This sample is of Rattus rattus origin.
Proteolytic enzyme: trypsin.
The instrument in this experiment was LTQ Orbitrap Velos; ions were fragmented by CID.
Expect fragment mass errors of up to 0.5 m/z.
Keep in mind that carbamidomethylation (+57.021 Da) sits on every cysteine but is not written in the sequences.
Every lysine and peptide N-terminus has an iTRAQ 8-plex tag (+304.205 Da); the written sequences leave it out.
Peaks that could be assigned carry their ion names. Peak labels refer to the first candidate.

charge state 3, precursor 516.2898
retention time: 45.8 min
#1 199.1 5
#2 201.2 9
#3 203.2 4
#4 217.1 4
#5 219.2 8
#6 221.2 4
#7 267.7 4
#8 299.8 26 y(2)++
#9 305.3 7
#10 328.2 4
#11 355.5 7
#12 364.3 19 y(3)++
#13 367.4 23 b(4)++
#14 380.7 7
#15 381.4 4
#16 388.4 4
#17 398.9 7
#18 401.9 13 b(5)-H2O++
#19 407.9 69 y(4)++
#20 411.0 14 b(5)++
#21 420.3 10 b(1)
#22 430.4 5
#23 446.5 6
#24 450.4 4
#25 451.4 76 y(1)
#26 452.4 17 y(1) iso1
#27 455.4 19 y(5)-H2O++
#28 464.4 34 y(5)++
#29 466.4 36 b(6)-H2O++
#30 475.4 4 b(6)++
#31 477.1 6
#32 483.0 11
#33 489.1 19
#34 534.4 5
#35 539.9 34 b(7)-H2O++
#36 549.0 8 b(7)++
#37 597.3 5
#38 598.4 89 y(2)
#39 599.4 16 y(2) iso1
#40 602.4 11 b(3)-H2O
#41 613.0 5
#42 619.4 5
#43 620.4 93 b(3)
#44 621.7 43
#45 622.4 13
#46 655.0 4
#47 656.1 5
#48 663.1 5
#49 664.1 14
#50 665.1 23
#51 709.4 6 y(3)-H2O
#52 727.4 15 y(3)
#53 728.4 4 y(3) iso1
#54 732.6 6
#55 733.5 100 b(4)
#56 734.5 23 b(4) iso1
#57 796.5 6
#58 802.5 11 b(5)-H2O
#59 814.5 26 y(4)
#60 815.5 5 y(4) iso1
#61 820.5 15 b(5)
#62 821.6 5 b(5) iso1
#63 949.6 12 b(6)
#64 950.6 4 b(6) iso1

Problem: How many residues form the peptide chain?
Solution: 8 residues.

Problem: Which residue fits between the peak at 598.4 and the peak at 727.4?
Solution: Gap 129.0: glutamate (E), residue mass 129.0.

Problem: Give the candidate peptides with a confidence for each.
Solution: DSILSEM[Oxidation]K
How sure: firm, 99%
Other contenders: none close